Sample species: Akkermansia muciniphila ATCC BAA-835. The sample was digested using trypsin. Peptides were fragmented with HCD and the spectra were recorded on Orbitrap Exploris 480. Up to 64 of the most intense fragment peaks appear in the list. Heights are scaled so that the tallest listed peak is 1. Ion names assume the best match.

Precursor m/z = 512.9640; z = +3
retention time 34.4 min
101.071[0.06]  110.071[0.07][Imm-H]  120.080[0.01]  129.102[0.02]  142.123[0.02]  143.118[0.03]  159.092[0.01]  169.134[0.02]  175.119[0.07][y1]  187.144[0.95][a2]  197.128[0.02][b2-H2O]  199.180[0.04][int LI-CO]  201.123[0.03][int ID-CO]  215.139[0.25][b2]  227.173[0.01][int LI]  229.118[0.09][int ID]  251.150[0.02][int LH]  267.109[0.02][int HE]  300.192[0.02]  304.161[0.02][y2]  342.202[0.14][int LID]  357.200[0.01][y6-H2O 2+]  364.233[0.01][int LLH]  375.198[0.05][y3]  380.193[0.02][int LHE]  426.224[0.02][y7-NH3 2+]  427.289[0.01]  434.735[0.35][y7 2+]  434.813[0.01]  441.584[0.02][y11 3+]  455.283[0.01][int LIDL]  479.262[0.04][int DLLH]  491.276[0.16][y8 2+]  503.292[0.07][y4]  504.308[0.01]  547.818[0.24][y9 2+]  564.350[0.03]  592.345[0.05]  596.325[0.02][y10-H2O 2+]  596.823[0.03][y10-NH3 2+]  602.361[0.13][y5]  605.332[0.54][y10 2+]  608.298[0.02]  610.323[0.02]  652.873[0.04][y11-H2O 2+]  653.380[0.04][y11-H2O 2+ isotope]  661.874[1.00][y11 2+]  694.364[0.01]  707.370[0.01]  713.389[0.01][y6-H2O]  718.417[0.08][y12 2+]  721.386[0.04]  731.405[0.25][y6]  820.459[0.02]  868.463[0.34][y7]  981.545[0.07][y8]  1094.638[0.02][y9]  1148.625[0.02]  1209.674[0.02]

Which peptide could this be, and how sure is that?
TLIDLLHEVKAER
Certainty: 99%